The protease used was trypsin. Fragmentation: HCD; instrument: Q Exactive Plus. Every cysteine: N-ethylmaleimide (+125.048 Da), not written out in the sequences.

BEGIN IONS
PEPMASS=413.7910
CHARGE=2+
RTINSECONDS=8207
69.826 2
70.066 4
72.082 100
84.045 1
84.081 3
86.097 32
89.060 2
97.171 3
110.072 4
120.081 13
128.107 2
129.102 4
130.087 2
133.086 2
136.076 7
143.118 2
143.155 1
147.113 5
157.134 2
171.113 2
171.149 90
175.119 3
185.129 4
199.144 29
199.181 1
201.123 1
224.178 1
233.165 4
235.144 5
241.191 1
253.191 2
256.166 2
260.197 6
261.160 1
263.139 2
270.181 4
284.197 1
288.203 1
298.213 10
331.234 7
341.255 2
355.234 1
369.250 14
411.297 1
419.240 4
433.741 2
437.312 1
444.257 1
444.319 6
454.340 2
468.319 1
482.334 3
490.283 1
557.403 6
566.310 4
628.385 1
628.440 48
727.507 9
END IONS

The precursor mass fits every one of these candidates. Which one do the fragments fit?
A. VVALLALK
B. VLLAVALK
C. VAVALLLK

It is A, VVALLALK. Matching b and y ions: 9 for A, 4 for B and 6 for C.

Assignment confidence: 99%
Explained peaks: immonium V at 72.082, immonium K-NH3 at 84.081, immonium L/I at 86.097, y1-H2O at 129.102, y1-NH3 at 130.087, internal-VA-CO at 143.118, y1 at 147.113, internal-AL-CO at 157.134, internal-VA at 171.113, a2 at 171.149, internal-AL at 185.129, b2 at 199.144, y2 at 260.197, b3 at 270.181, internal-VAL at 284.197, internal-ALL at 298.213, y3 at 331.234, internal-ALLA at 369.250, internal-LLAL at 411.297, y4 at 444.319, y5 at 557.403, y6 at 628.440, y7 at 727.507